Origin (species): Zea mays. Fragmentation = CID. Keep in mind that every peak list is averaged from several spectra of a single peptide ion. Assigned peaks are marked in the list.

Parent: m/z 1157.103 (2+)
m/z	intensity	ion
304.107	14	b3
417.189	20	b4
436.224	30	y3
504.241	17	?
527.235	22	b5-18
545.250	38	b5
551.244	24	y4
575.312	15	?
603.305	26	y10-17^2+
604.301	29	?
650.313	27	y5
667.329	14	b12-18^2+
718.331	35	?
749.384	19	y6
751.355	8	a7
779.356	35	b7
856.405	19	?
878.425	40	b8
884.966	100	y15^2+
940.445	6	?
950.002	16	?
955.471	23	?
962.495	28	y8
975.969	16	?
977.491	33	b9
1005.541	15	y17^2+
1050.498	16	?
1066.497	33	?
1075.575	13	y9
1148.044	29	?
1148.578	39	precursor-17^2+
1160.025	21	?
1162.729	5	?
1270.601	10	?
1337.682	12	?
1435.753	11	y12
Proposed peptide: SSELQPHVVNFLNVVVDNFR
ID confidence: 99%
Modified residues: none | Elemental formula: C104H161N29O31 | Explained intensity: 65% | Residues the ladder does not order: S1-E3, P6-H7, N10-F11, N13-V14, N18-R20